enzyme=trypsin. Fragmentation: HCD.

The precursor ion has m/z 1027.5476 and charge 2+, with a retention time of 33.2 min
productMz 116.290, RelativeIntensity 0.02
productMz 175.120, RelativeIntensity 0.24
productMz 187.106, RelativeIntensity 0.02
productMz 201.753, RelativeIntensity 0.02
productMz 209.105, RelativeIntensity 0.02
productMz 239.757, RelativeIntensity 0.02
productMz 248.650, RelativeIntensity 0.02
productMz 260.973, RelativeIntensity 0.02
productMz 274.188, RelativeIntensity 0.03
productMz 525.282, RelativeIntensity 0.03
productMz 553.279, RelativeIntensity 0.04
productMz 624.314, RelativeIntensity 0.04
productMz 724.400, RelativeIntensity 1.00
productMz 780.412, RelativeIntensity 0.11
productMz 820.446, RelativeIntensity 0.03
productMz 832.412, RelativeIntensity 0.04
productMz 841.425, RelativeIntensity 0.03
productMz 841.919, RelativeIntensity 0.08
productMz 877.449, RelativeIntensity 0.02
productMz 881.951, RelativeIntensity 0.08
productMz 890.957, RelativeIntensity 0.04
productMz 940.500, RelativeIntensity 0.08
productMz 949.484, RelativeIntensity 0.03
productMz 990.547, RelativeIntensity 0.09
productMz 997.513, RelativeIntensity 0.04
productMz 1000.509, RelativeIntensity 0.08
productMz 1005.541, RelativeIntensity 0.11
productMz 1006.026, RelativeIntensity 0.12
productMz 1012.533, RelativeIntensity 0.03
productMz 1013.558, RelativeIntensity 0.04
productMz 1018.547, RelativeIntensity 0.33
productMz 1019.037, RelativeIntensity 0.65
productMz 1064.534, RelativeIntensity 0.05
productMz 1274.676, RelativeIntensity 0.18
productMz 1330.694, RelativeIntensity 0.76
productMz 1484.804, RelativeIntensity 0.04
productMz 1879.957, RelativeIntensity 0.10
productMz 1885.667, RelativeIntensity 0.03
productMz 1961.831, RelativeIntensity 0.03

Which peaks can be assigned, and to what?
175.120 → y1 +R
274.188 → y2 +V
724.400 → y6
1064.534 → y9 +PQD
1274.676 → y11 +PL
553.279 → b5
624.314 → b6 +A
780.412 → b7 +R
877.449 → b8 +P
990.547 → b9 +L
1330.694 → b12 +PQD
841.425 → b15^2 +SYT
890.957 → b16^2 +V
1879.957 → b17 +V
940.500 → b17^2
949.484 → y8-18
1484.804 → y13-17
832.412 → b15-18^2
881.951 → b16-18^2
525.282 → a5
1018.547 → prec-18^2
1019.037 → prec-17^2
209.105 → int. HA

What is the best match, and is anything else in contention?
SSIQHARPLPQDSYTVVR
How sure: confident

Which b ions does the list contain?
b5, b6, b7, b8, b9, b12, b15, b16 and b17.

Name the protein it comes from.
NHS-like protein 2 (NHSL2, Q5HYW2), residues 908 to 925.

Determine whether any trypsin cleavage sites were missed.
No missed sites.